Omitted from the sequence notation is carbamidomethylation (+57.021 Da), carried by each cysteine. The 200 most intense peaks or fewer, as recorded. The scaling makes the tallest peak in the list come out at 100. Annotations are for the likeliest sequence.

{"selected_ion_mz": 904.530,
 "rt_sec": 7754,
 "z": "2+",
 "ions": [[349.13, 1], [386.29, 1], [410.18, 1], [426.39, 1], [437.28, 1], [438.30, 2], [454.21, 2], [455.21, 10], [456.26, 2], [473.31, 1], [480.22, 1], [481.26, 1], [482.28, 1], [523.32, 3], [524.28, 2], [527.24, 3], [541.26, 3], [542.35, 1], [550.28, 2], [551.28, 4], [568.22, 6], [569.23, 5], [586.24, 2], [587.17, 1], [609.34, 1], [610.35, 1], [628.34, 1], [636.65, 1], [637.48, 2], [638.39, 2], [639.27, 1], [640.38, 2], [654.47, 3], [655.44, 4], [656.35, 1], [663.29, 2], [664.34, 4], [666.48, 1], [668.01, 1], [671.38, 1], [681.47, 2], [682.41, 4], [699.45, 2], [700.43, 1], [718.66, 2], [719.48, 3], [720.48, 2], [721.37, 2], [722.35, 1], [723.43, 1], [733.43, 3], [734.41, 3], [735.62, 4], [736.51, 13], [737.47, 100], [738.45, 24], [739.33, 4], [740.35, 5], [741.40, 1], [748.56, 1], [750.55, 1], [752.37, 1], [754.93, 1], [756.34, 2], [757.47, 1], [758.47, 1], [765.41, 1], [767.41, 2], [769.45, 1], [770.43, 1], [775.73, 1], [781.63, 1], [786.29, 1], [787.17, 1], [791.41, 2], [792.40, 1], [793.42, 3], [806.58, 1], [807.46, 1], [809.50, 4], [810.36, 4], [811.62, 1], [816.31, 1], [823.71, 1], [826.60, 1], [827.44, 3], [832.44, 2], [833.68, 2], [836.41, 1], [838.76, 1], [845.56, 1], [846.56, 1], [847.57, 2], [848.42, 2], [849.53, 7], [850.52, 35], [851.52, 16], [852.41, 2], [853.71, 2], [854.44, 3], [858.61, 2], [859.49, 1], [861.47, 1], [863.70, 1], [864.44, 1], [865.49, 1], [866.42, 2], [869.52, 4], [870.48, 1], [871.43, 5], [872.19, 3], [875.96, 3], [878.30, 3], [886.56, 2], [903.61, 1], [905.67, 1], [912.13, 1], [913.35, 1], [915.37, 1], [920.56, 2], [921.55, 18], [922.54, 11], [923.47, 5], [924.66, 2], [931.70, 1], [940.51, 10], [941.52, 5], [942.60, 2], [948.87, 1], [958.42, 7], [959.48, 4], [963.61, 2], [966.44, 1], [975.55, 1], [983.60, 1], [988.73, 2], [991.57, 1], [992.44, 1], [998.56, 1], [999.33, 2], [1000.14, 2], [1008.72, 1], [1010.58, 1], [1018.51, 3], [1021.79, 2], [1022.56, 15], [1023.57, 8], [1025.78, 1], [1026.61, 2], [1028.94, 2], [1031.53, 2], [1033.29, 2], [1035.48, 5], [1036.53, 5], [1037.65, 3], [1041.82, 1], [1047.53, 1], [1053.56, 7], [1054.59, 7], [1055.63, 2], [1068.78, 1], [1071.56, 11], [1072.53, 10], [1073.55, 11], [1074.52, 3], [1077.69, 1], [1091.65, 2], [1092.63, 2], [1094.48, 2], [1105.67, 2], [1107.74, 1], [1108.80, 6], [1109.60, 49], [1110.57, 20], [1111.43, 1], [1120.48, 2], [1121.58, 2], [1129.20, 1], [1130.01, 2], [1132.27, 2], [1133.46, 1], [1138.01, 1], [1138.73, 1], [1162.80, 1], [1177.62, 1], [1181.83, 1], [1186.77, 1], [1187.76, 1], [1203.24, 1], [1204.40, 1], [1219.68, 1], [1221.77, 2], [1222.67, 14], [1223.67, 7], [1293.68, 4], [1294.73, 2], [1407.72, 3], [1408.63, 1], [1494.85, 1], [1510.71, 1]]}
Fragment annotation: 527.24 y4+, 640.38 y5+ +L, 737.47 y6+ +P, 850.52 y7+ +L, 921.55 y8+ +A, 1022.56 y9+ +T, 1109.60 y10+ +S, 1222.67 y11+ +I, 1293.68 y12+ +A, 1407.72 y13+ +N, 586.24 b6+, 958.42 b10+, 1071.56 b11+ +L, 719.48 y6-H2O+, 1091.65 y10-H2O+, 568.22 b6-H2O+, 681.47 b7-H2O+, 682.41 b7-NH3+, 869.52 b9-H2O+, 940.51 b10-H2O+, 1053.56 b11-H2O+, 587.17 b6+ M+1, 720.48 y6-H2O+ M+1, 738.45 y6+ M+1, 851.52 y7+ M+1, 870.48 b9-H2O+ M+1, 922.54 y8+ M+1, 959.48 b10+ M+1, 1023.57 y9+ M+1, 1092.63 y10-H2O+ M+1, 1110.57 y10+ M+1, 1223.67 y11+ M+1, 1294.73 y12+ M+1, 1408.63 y13+ M+1
Top hit: LSLSNAISTALPLTQLR(+10) (99%)
Modifications: a heavy SILAC label on R17
Molecular formula: C73[13C]6H140N18[15N]4O25
Explained intensity: 53%
Bonds covered: 10 of 16
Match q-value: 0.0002
Protein: Cytoplasmic dynein 1 heavy chain 1 (DYNC1H1, Q14204)

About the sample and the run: The sample was obtained from Homo sapiens. Recorded for this sample: strain: RPE-1; material: cell lysate; extract: GFP nanotrap immunoprecipitation; silac channels: GFP (light), GFP-SNX3 (medium), GFP-SNX12 (heavy). Protease: trypsin. Acquired on LTQ Orbitrap Velos with CID. Low-resolution MS/MS; allow 0.5 m/z on fragment masses.